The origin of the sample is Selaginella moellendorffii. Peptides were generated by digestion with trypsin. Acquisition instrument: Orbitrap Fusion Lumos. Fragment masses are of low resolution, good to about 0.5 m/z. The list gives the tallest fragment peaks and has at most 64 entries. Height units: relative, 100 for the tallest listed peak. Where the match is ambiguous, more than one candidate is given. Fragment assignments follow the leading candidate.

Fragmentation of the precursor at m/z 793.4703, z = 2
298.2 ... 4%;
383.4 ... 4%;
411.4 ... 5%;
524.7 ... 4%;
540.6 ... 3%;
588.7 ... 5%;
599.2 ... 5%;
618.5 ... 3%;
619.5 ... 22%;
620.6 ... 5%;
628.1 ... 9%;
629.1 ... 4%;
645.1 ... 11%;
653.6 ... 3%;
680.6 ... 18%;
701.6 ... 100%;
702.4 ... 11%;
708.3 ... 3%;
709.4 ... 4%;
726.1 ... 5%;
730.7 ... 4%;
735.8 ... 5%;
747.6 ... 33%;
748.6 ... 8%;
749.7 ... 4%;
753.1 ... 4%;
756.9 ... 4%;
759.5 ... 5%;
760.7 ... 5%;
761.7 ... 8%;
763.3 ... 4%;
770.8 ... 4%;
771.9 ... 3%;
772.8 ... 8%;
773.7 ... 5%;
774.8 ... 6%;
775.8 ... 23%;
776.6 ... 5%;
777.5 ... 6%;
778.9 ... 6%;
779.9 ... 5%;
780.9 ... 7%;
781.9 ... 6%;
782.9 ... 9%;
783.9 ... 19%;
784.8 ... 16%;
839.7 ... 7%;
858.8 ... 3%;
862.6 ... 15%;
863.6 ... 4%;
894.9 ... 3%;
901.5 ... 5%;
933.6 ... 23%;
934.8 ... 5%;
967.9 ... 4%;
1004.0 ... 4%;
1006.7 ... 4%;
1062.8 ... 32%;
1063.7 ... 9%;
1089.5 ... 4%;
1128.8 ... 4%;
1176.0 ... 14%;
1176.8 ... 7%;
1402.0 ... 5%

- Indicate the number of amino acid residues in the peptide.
  14 residues in total.

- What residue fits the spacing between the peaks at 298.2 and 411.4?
  The difference is 113.2, which corresponds to leucine or isoleucine (L/I), residue mass 113.1.

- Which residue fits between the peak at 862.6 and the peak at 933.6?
  A residue mass of 71.0, that of alanine (A), matches the observed gap of 71.0.

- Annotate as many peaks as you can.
  298.2 is b3 | 383.4 is a4 | 411.4 is b4 | 619.5 is y5 | 620.6 is y5 M+1 | 645.1 is y11++ | 653.6 is b6 | 680.6 is y12++ | 747.6 is y6 | 748.6 is y6 M+1 | 839.7 is b8 | 862.6 is y7 | 863.6 is y7 M+1 | 933.6 is y8 | 934.8 is y8 M+1 | 1062.8 is y9 | 1063.7 is y9 M+1 | 1176.0 is y10 | 1176.8 is y10 M+1

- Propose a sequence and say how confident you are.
  LLALLEADKPYAIR
Match confidence: 99%

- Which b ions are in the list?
  b3, b4, b6 and b8.

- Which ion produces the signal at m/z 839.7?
  m/z 839.7: b8, the first 8 residues (LLALLEAD), charge 1+.

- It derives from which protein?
  carotenoid 9,10-dioxygenase (CCD1A-2, D8T1H5), residues 211 to 224; number of other genes with the same peptide: 2.

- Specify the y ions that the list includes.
  y5, y6, y7, y8, y9, y10, y11 and y12.